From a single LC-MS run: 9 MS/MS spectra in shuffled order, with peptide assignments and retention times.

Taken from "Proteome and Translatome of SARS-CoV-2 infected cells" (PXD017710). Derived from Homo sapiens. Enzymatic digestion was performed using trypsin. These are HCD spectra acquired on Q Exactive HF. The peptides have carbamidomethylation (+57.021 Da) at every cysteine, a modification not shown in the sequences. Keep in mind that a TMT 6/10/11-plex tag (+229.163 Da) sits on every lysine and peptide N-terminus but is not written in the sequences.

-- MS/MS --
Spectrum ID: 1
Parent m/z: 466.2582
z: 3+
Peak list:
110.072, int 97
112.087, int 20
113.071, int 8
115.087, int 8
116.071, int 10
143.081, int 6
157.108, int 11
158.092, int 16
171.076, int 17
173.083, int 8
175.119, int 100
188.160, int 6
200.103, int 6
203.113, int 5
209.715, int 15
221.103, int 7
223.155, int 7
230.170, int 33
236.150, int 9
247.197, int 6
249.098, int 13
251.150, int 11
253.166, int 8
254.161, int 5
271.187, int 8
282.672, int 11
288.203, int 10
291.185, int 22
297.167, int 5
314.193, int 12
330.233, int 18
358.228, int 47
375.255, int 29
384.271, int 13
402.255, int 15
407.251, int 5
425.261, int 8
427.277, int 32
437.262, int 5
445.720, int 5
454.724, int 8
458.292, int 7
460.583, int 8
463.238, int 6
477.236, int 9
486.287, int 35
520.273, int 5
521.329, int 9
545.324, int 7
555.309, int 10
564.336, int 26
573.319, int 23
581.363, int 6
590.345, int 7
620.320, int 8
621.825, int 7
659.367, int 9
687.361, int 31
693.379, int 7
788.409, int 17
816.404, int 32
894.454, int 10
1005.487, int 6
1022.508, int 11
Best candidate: QQSNEHLRR
Assignment confidence: confident, 99%
Peak assignments:
175.119 → y1
581.363 → y4
291.185 → y4(2+)
520.273 → y8(2+)
358.228 → b1
486.287 → b2
573.319 → b3
687.361 → b4
816.404 → b5
477.236 → b6(2+)
157.108 → y1-18
158.092 → y1-17
314.193 → y2-17
427.277 → y3-17
564.336 → y4-17
282.672 → y4-17(2+)
693.379 → y5-17
894.454 → y7-17
1022.508 → y8-17
555.309 → b3-18
330.233 → a1
458.292 → a2
545.324 → a3
659.367 → a4
788.409 → a5
460.583 → p-17(3+)
223.155 → int HL-28
251.150 → int HL
407.251 → int HLR
110.072 → Imm-H
112.087 → Imm-R-17
230.170 → intact tag
Recorded at 6.4 min

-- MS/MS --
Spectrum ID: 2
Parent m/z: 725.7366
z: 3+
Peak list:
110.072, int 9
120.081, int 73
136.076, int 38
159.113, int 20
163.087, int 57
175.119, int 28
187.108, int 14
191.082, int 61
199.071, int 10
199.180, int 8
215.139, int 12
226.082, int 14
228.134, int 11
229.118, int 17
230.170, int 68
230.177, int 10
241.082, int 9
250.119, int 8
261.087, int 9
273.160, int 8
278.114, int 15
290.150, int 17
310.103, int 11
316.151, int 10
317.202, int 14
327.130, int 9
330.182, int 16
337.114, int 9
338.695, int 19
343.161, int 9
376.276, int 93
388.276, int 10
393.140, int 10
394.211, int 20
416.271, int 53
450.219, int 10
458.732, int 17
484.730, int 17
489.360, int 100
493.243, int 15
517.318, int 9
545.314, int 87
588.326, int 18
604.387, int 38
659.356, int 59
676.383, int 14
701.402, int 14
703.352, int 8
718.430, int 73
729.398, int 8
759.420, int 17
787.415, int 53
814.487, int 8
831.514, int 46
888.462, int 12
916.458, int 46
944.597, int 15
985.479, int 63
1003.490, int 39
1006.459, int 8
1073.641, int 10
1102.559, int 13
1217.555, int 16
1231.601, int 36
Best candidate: SVENQESVEIINDLK
Assignment confidence: confident, 99%
Peak assignments:
376.276 → y1
489.360 → y2
604.387 → y3
718.430 → y4
831.514 → y5
944.597 → y6
1073.641 → y7
317.202 → b1
416.271 → b2
545.314 → b3
659.356 → b4
787.415 → b5
916.458 → b6
1003.490 → b7
1102.559 → b8
1231.601 → b9
701.402 → y4-17
814.487 → y5-17
985.479 → b7-18
388.276 → a2
517.318 → a3
759.420 → a5
888.462 → a6
159.113 → int SV-28
187.108 → int SV
228.134 → int IN
229.118 → int VE
316.151 → int ESV
343.161 → int VEN
230.170 → intact tag
Recorded at 99.0 min

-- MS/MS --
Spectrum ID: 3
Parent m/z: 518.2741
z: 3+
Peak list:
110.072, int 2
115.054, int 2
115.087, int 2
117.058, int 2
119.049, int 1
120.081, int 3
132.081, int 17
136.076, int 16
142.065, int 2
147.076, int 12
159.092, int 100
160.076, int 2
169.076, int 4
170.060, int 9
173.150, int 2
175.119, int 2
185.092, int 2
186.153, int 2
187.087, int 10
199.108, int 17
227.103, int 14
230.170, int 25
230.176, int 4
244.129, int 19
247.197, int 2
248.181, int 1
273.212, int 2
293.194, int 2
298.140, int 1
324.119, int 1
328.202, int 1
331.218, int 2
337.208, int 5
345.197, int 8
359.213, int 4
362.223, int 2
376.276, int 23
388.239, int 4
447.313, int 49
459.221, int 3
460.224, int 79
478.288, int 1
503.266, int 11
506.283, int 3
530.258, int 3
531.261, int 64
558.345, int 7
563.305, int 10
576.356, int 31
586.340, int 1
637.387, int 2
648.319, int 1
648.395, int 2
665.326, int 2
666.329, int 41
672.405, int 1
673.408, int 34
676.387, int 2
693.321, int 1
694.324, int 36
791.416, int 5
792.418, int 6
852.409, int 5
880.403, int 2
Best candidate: DDAYWPEAK
Assignment confidence: confident, 99%
Peak assignments:
376.276 → y1
447.313 → y2
576.356 → y3
673.408 → y4
337.208 → y4(2+)
345.197 → b1
460.224 → b2
531.261 → b3
694.324 → b4
880.403 → b5
558.345 → y3-18
328.202 → y4-18(2+)
503.266 → a3
666.329 → a4
852.409 → a5
199.108 → int PE-28
227.103 → int PE
298.140 → int PEA
136.076 → Imm-Y
159.092 → Imm-W
230.170 → intact tag
Recorded at 66.4 min

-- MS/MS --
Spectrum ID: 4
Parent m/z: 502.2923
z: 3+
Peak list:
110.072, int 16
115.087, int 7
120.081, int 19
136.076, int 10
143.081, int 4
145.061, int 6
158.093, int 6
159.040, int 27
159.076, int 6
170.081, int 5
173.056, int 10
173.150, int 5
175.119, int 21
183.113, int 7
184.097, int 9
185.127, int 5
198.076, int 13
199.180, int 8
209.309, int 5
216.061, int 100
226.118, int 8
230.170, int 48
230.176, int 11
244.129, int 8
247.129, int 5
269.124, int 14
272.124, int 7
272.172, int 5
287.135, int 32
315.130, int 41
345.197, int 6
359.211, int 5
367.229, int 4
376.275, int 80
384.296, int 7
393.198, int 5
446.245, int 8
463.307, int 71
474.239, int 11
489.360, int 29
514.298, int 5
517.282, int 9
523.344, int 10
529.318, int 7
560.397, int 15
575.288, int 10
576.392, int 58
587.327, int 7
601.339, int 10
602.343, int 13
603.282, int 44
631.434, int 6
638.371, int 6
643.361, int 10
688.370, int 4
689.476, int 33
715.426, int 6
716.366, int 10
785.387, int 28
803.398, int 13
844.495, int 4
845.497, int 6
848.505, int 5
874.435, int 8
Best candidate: DEEISAAAIK
Assignment confidence: confident, 99%
Peak assignments:
376.275 → y1
489.360 → y2
560.397 → y3
631.434 → y4
345.197 → b1
474.239 → b2
603.282 → b3
716.366 → b4
803.398 → b5
874.435 → b6
785.387 → b5-18
446.245 → a2
575.288 → a3
688.370 → a4
230.170 → intact tag
Recorded at 60.7 min

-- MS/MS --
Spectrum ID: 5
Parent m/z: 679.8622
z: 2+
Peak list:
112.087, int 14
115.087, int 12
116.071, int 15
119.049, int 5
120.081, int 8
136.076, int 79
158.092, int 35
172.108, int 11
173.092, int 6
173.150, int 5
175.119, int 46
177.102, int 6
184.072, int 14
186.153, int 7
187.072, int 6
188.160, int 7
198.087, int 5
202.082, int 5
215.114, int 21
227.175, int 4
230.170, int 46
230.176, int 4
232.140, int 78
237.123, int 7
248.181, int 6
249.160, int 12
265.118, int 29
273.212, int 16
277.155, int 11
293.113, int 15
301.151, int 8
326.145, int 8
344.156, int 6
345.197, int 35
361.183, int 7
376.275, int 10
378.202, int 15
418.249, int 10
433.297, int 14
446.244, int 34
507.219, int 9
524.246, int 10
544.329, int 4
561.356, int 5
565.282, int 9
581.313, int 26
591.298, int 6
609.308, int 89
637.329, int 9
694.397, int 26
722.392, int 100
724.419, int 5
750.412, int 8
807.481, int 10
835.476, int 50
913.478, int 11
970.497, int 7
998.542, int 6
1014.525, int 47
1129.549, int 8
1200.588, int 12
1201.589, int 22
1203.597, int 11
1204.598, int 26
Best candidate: DTYLLYEGR
Assignment confidence: confident, 99%
Peak assignments:
175.119 → y1
232.140 → y2
361.183 → y3
524.246 → y4
637.329 → y5
750.412 → y6
913.478 → y7
1014.525 → y8
345.197 → b1
446.244 → b2
609.308 → b3
722.392 → b4
835.476 → b5
998.542 → b6
158.092 → y1-17
215.114 → y2-17
344.156 → y3-17
507.219 → y4-17
591.298 → b3-18
418.249 → a2
581.313 → a3
694.397 → a4
807.481 → a5
187.072 → int EG
227.175 → int LL
237.123 → int TY-28
249.160 → int YL-28
265.118 → int TY
277.155 → int YL
293.113 → int YE
378.202 → int TYL
112.087 → Imm-R-17
136.076 → Imm-Y
230.170 → intact tag
Recorded at 63.5 min

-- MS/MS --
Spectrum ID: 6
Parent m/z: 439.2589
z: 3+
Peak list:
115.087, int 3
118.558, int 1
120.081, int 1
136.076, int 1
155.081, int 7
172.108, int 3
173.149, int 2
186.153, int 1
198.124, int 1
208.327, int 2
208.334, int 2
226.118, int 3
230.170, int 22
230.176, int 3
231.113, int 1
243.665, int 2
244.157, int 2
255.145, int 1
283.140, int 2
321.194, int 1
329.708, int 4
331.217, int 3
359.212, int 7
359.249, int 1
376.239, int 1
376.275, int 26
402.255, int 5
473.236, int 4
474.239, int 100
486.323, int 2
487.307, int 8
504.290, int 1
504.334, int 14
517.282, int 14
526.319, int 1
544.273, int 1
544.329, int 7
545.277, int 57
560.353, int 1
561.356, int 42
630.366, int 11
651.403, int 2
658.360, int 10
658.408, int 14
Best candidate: EDALPGQK
Assignment confidence: confident, 99%
Peak assignments:
376.275 → y1
504.334 → y2
561.356 → y3
658.408 → y4
329.708 → y4(2+)
359.212 → b1
474.239 → b2
545.277 → b3
658.360 → b4
359.249 → y1-17
486.323 → y2-18
487.307 → y2-17
244.157 → y2-17(2+)
544.329 → y3-17
321.194 → y4-17(2+)
331.217 → a1
517.282 → a3
630.366 → a4
155.081 → int PG
283.140 → int PGQ
230.170 → intact tag
Recorded at 36.7 min

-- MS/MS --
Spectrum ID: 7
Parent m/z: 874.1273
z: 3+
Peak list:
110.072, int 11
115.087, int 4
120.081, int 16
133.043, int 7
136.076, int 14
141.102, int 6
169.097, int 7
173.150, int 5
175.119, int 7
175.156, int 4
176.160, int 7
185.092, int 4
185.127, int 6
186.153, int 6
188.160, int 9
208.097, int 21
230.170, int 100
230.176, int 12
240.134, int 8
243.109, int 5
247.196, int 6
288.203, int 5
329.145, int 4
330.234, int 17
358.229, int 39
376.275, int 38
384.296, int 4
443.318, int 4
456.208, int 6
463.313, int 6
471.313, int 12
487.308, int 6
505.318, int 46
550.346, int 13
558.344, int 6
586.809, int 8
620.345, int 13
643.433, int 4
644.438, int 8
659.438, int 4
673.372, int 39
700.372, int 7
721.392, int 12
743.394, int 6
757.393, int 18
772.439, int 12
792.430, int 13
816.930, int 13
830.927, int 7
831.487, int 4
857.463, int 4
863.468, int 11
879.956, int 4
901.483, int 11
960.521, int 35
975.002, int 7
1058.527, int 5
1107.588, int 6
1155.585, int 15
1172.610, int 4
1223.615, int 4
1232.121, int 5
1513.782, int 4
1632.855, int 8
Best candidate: QISDVERDVQNFPAATDEK
Assignment confidence: confident, 99%
Peak assignments:
376.275 → y1
505.318 → y2
620.345 → y3
721.392 → y4
792.430 → y5
863.468 → y6
960.521 → y7
1107.588 → y8
358.229 → b1
471.313 → b2
558.344 → b3
673.372 → b4
772.439 → b5
901.483 → b6
1172.610 → b8
586.809 → b8(2+)
700.372 → b10(2+)
1513.782 → b11
757.393 → b11(2+)
830.927 → b12(2+)
1058.527 → b17(2+)
487.308 → y2-18
1155.585 → b8-17
330.234 → a1
443.318 → a2
141.102 → int PA-28
169.097 → int PA
240.134 → int PAA
243.109 → int QN
456.208 → int PAATD
120.081 → Imm-F
230.170 → intact tag
Recorded at 85.3 min

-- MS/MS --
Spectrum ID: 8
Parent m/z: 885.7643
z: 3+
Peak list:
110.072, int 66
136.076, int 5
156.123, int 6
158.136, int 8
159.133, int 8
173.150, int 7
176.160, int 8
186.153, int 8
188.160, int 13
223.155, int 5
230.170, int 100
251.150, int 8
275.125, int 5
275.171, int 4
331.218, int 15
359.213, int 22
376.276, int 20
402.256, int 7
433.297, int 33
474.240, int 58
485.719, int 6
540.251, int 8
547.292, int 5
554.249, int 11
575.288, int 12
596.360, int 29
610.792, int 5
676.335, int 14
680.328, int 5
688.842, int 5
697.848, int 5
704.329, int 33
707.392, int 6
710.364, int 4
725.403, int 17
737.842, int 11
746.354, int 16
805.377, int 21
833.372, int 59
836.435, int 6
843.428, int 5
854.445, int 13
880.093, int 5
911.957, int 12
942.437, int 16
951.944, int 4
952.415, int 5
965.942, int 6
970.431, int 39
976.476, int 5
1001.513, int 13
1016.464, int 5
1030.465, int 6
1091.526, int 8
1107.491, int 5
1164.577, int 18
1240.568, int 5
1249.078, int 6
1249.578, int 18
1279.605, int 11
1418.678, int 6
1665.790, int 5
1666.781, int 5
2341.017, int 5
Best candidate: EDTEEHHLRDYFEEYGK
Assignment confidence: confident, 99%
Peak assignments:
376.276 → y1
433.297 → y2
596.360 → y3
725.403 → y4
854.445 → y5
1001.513 → y6
1164.577 → y7
1279.605 → y8
843.428 → y11(2+)
911.957 → y12(2+)
976.476 → y13(2+)
1091.526 → y15(2+)
359.213 → b1
474.240 → b2
575.288 → b3
704.329 → b4
833.372 → b5
970.431 → b6
485.719 → b6(2+)
1107.491 → b7
554.249 → b7(2+)
610.792 → b8(2+)
688.842 → b9(2+)
746.354 → b10(2+)
965.942 → b13(2+)
1030.465 → b14(2+)
707.392 → y4-18
836.435 → y5-18
1418.678 → y9-17
952.415 → b6-18
680.328 → b9-17(2+)
737.842 → b10-17(2+)
331.218 → a1
547.292 → a3
676.335 → a4
805.377 → a5
942.437 → a6
880.093 → p-17(3+)
223.155 → int HL-28
251.150 → int HL
275.125 → int HH
110.072 → Imm-H
136.076 → Imm-Y
230.170 → intact tag
Recorded at 66.2 min

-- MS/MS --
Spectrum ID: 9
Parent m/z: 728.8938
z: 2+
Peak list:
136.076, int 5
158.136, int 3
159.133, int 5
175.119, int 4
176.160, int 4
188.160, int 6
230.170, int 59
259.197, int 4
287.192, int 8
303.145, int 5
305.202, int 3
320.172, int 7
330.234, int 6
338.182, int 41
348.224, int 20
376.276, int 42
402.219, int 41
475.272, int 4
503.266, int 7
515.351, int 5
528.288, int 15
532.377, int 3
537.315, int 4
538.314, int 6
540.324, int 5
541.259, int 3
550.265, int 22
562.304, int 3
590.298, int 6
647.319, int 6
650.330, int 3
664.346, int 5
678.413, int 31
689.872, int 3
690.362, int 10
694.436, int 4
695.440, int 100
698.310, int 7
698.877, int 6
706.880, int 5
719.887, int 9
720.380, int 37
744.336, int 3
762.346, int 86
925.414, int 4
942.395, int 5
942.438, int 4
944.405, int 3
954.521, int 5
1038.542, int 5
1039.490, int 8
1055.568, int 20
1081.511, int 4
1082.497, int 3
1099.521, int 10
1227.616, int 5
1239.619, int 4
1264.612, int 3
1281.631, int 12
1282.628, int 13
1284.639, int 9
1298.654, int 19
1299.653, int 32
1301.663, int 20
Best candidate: GDTSGDYRK
Assignment confidence: confident, 99%
Peak assignments:
376.276 → y1
532.377 → y2
695.440 → y3
954.521 → y6
1055.568 → y7
528.288 → y7(2+)
287.192 → b1
402.219 → b2
503.266 → b3
590.298 → b4
647.319 → b5
762.346 → b6
925.414 → b7
1081.511 → b8
541.259 → b8(2+)
515.351 → y2-17
678.413 → y3-17
1038.542 → y7-17
744.336 → b6-18
259.197 → a1
475.272 → a3
562.304 → a4
719.887 → p-18(2+)
720.380 → p-17(2+)
320.172 → int YR
136.076 → Imm-Y
230.170 → intact tag
Recorded at 12.6 min